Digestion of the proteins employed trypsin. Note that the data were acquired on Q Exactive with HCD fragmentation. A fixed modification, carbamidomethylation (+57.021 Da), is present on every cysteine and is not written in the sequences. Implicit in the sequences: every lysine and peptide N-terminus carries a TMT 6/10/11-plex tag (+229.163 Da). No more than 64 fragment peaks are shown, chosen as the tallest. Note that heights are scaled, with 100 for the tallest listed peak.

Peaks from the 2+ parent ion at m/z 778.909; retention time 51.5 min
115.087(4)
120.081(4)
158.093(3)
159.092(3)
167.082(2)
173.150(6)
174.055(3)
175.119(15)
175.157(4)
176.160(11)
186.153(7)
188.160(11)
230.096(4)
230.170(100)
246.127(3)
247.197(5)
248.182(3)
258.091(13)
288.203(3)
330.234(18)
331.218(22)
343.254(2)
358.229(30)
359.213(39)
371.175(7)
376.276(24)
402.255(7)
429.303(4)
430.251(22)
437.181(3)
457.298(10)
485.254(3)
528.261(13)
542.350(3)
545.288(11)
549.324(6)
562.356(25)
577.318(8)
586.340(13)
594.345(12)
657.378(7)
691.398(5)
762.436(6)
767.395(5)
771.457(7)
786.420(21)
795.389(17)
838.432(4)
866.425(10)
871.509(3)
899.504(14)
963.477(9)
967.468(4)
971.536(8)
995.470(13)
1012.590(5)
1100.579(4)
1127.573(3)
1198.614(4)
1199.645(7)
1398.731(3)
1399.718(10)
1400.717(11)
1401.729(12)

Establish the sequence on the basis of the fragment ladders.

The precursor at m/z 778.909 with charge 2+ has a neutral mass of 1555.803 Da.

Here is the y series, read from the C-terminus and starting from water plus a proton (19.018):
y1 376.276: +357.258 = K(+229.16)
y2 562.356: +186.080 = W
y3 691.398: +129.042 = E
y4 762.436: +71.038 = A
y 1127.573: +365.137 = a gap (residues unknown)
y 1198.614: +71.041 = A
Difference between MH+ and the last y ion: 358.20 = E with the terminal +229.16

b series from the N-terminal end, starting value H+ (1.007):
b1 359.213: +358.206 = E with the terminal +229.16
b2 430.251: +71.038 = A
b3 577.318: +147.067 = F
b 795.389: +218.071 = perhaps A + M(+15.99), or M + S (order unknown)
b 866.425: +71.036 = A
b 995.470: +129.045 = E
Mass difference, last b ion to MH+ minus H2O: 543.33 = perhaps K(+229.16) + W (order unknown)

The steps fix EAF[218.071]AEWK, where a mass stands for residues that they leave open.

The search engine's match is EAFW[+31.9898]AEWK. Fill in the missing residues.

The gap of 218.071 is W[+31.9898], calculated 218.069.
Calculated mass 1555.808 Da; observed 1555.803 Da.

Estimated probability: 0.90
Marked peaks: 120.081 -> immonium F, 159.092 -> immonium W, 230.170 -> cleaved tag, 331.218 -> a1, 359.213 -> b1, 376.276 -> y1, 402.255 -> a2, 430.251 -> b2, 437.181 -> internal AFW[+31.9898], 549.324 -> a3, 562.356 -> y2, 577.318 -> b3, 691.398 -> y3, 762.436 -> y4, 767.395 -> a4, 795.389 -> b4, 838.432 -> a5, 866.425 -> b5, 963.477 -> y5-NH3, 967.468 -> a6, 995.470 -> b6, 1127.573 -> y6, 1198.614 -> y7